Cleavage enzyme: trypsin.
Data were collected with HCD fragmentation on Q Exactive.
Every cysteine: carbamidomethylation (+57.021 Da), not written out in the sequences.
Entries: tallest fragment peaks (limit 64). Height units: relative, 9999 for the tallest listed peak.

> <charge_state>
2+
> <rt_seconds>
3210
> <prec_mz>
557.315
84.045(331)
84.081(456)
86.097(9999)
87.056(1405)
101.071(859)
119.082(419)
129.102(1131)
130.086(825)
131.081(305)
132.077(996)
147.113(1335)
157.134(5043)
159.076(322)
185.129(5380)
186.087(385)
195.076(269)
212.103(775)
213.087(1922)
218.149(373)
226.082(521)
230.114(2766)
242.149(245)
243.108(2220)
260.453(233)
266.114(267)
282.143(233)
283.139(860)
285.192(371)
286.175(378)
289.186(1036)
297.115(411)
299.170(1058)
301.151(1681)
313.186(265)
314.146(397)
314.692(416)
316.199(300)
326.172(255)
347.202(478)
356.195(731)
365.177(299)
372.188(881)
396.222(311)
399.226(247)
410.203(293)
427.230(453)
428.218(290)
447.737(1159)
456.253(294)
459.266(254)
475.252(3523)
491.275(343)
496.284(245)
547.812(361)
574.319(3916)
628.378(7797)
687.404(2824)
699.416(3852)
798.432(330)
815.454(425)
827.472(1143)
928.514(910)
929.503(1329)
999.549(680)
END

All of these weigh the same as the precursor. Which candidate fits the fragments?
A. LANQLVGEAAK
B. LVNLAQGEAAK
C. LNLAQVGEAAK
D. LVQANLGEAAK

Choose A, LANQLVGEAAK.

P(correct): 0.99
What each peak is:
  84.045 imm E-H2O
  84.081 imm K-NH3
  86.097 imm L/I
  87.056 imm N
  101.071 imm Q
  129.102 y1-H2O
  130.086 y1-NH3
  147.113 y1
  157.134 a2
  185.129 b2
  186.087 internal-AN
  218.149 y2
  242.149 internal-QL
  243.108 internal-NQ
  282.143 b3-NH3
  289.186 y3
  299.170 b3
  314.146 internal-ANQ
  356.195 internal-NQL
  399.226 y8-H2O^2+
  410.203 b4-NH3
  427.230 b4
  456.253 y9-H2O^2+
  475.252 y5
  574.319 y6
  687.404 y7
  798.432 y8-NH3
  815.454 y8
  929.503 y9